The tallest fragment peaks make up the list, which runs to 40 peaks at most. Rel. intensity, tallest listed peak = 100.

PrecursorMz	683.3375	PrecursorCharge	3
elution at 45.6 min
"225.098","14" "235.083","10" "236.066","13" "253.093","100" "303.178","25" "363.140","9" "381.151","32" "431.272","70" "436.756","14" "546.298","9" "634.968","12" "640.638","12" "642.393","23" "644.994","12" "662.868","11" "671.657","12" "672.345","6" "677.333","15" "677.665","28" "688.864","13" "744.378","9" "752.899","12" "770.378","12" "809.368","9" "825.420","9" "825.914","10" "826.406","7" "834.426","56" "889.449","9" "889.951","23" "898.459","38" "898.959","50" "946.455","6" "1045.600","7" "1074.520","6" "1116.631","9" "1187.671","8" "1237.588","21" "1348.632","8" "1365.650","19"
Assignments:
* 225.098 = a2
* 235.083 = b2-H2O
* 253.093 = b2
* 363.140 = b3-H2O
* 381.151 = b3
* 431.272 = y3
* 436.756 = y7++
* 546.298 = y4
* 644.994 = y15+++
* 677.333 = precursor-H2O+++
* 677.665 = precursor-NH3+++
* 688.864 = y11++
* 744.378 = y12-NH3++
* 752.899 = y12++
* 809.368 = b13++
* 825.420 = y13-H2O++
* 825.914 = y13-NH3++
* 834.426 = y13++
* 889.449 = y14-H2O++
* 889.951 = y14-NH3++
* 898.459 = y14++
* 898.959 = y14++ isotope
Leading candidate: DHQYQFLEDAVRN[+0.9840]QRK
ID confidence: 90%
Competing matches: none found
Modifications: deamidation on N13
Calculated monoisotopic mass: 2046.9872 Da
Bonds covered: 8 of 15
Protein match: Transcription intermediary factor 1-beta (TRIM28, Q13263)
Location: 239-254
Protein's organism: Homo sapiens
Order taken from the database: F6-D9, A10-R12, Q14-K16

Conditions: Sample: Homo sapiens. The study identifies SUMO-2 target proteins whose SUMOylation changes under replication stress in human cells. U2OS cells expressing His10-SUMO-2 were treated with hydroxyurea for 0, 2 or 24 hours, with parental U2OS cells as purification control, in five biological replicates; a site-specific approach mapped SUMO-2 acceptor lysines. The sample: strain: U2OS; treatment: hydroxyurea; time: 24 h; extract: His10-SUMO-2 conjugate purification (denaturing). The proteins underwent trypsin digestion. The peptide ions were fragmented by HCD.